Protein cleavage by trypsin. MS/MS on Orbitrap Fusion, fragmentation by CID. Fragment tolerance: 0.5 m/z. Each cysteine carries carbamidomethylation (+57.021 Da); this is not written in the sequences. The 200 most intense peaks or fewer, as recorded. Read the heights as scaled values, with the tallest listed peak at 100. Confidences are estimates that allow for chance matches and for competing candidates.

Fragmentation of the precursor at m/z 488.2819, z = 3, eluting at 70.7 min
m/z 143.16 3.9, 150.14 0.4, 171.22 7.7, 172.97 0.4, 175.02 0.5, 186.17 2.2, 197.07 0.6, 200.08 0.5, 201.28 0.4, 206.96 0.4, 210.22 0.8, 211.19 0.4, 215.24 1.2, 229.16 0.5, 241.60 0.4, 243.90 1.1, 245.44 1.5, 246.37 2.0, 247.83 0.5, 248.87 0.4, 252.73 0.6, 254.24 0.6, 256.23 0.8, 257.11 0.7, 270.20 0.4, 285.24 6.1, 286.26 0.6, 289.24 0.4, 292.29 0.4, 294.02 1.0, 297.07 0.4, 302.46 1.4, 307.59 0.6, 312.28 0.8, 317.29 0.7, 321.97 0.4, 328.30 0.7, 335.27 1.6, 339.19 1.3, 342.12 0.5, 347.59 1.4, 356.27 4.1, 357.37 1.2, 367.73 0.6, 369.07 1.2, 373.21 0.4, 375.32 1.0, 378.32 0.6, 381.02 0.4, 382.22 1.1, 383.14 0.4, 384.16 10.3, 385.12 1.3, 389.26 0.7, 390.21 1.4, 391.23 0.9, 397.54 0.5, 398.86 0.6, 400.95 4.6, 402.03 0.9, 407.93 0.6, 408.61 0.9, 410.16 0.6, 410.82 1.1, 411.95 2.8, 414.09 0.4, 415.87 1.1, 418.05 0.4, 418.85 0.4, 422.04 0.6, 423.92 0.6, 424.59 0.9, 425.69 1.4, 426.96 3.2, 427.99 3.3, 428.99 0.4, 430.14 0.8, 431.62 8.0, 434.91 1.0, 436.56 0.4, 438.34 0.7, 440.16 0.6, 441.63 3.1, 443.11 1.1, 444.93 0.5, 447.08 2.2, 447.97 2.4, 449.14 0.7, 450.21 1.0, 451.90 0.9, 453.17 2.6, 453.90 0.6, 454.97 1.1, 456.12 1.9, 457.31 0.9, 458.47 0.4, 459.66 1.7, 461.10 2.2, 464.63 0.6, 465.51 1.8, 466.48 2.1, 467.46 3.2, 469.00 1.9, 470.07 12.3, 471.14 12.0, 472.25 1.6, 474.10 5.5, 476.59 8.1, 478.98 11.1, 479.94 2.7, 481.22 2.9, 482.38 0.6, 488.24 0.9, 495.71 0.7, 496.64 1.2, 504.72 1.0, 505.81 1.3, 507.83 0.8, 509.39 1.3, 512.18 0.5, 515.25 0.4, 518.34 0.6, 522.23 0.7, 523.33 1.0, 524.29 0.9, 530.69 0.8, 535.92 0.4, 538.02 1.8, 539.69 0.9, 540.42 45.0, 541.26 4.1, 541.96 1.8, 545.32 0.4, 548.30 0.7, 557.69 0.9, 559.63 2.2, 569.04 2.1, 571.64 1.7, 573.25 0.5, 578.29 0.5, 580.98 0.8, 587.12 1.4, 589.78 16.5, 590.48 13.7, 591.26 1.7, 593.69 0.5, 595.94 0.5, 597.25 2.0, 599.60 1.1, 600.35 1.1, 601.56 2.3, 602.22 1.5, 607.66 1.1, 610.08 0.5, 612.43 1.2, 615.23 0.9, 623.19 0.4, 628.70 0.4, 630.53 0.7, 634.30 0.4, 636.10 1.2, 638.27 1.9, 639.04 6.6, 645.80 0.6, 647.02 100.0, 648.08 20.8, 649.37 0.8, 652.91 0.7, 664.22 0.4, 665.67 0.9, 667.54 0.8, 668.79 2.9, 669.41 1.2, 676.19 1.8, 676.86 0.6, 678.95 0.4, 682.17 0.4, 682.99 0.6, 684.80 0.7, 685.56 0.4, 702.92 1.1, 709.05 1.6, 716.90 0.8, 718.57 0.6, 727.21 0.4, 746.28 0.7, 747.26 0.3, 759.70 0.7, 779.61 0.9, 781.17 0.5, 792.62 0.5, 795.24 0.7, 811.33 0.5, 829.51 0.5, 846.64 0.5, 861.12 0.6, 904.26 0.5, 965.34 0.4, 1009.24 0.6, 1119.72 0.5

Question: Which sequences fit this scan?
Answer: GLNVAQVLADLGHR - 0.99

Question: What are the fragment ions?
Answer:
171.22	b(2)
285.24	b(3)
356.27	a(4)
384.16	b(4)
385.12	b(4) isotope
540.42	y(10)++
589.78	y(11)++
597.25	y(5)
647.02	y(12)++

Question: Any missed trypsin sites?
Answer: There are none.